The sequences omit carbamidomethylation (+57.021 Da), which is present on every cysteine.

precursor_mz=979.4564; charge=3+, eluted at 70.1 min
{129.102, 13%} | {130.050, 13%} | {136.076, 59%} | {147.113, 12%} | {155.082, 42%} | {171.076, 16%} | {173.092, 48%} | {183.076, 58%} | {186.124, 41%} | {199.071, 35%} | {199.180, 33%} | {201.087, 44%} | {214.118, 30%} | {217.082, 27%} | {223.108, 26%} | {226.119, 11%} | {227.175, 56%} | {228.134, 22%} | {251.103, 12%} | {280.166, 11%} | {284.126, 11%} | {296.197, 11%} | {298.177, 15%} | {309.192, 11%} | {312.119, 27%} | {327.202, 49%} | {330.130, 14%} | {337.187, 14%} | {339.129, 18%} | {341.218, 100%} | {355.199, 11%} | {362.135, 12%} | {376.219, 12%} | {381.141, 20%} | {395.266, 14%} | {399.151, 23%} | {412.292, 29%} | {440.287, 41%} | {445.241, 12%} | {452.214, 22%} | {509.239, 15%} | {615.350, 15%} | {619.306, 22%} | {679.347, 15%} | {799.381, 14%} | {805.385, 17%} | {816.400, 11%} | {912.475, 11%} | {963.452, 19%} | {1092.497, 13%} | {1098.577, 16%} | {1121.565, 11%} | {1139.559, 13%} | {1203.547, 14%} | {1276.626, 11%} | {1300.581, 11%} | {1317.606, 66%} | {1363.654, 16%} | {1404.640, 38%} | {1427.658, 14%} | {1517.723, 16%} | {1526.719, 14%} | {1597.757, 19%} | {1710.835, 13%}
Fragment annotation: 147.113 [y1] | 509.239 [y4] | 679.347 [y6] | 816.400 [y7] | 1203.547 [y10] | 1427.658 [y12] | 1121.565 [y20 2+] | 201.087 [b2] | 330.130 [b3] | 129.102 [y1-H2O] | 445.241 [y4-CH4SO] | 615.350 [y6-CH4SO] | 799.381 [y7-NH3] | 1139.559 [y10-CH4SO] | 1276.626 [y11-CH4SO] | 1363.654 [y12-CH4SO] | 1526.719 [y13-CH4SO] | 1597.757 [y14-CH4SO] | 1710.835 [y15-CH4SO] | 183.076 [b2-H2O] | 312.119 [b3-H2O] | 399.151 [b4-H2O] | 173.092 [a2] | 280.166 [internal PSI-H2O] | 298.177 [internal PSI] | 355.199 [internal GPSI] | 136.076 [imm(Y)]
Interpretation: EAESYDGPSIIIAYSHCINHGINM[+15.9949]TK [90%]
Modifications: oxidation on M24
Elemental formula: C126H194N34O43S2
Theoretical neutral mass: 2935.3480 Da
Mass error: -0.2 ppm
Intensity explained: 36%
Bonds covered: 9 of 25
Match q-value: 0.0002
Source protein: Pyruvate ferredoxin/flavodoxin oxidoreductase family protein (TDE_0665, Q73PY0)
Position in protein: 1072-1097
Taxon: Treponema denticola
Order not fixed by the main ion series: E1-A2, S4-D6, G7-Y14, S15-H16, C17-N19, G21-I22, N23-T25

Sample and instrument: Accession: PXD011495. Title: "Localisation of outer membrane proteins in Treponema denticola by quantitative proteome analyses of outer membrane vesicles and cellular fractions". The material is from Treponema denticola ATCC 35405. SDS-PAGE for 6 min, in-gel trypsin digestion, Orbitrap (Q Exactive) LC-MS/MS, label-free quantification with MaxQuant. Sample details: strain: ATCC 35405. For digestion, trypsin was used. Acquisition instrument: Q Exactive.